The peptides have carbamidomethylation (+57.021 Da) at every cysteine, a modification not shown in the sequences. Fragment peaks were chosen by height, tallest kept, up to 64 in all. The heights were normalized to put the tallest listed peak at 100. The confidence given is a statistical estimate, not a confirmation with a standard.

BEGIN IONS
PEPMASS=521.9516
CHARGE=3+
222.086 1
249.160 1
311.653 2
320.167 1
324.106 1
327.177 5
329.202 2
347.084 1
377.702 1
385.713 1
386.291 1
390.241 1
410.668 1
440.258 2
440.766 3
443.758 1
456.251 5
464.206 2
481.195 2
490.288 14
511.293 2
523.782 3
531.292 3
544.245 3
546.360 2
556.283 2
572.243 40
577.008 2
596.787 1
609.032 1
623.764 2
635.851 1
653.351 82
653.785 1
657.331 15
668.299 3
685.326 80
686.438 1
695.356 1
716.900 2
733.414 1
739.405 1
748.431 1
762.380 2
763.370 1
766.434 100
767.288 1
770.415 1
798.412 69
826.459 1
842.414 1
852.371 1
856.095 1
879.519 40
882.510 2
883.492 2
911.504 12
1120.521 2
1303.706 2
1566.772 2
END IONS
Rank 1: GRDNELLIYK[+86.0368]EK
Certainty: low
Assignments: 766.434: y5, 653.351: y4, 685.326: b6, 798.412: b7, 572.243: b5, 879.519: y6, 657.331: a6, 490.288: y3, 327.177: y4++, 456.251: b8++, 544.245: a5, 668.299: b6-NH3, 770.415: a7, 748.431: y5-H2O, 390.241: internal LIY

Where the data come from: Species: Mus musculus. Proteolytic enzyme: trypsin. Spectra from timsTOF Pro. Fragment peaks have been charge-reduced to 1+ wherever their charge could be determined.